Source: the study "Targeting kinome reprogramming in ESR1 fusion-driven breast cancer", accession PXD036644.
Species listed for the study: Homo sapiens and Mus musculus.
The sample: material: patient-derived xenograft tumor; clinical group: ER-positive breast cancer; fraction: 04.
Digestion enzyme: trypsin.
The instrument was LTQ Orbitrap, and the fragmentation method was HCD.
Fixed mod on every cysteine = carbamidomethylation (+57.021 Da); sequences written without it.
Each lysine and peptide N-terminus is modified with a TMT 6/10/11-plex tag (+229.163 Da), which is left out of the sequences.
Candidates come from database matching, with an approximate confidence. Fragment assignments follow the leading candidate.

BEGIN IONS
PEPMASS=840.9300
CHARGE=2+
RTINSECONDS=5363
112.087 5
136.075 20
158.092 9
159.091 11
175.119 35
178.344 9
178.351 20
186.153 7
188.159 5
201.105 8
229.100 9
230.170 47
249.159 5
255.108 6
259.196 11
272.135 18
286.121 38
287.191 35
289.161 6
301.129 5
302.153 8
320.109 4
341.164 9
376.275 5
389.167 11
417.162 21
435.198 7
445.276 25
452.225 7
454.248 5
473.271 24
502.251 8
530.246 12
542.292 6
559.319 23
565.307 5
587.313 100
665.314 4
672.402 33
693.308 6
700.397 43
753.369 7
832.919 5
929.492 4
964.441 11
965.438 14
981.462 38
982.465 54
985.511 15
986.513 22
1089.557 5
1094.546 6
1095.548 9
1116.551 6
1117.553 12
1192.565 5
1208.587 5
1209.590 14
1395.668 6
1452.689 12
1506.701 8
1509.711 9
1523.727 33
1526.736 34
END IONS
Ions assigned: 175.119 y1, 289.161 y2, 452.225 y3, 565.307 y4, 753.369 y6, 981.462 y8, 1094.546 y9, 1208.587 y10, 287.191 b1, 473.271 b2, 587.313 b3, 700.397 b4, 985.511 b7, 1116.551 b8, 158.092 y1-NH3, 272.135 y2-NH3, 435.198 y3-NH3, 964.441 y8-NH3, 259.196 a1, 445.276 a2, 559.319 a3, 672.402 a4, 201.105 internal PM-CO, 229.100 internal PM, 286.121 internal PMG, 301.129 internal WN, 302.153 internal GML, 320.109 internal MGM, 417.162 internal PMGM, 530.246 internal PMGML, 693.308 internal PMGMLY, 112.087 imm R-NH3, 136.075 imm Y, 159.091 imm W, 230.170 tag ion
Plausible peptides:
  GWNIPMGMLYNR	secure, 99%
Mods: only the fixed ones; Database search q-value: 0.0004; Specificity: one end was not made by the enzyme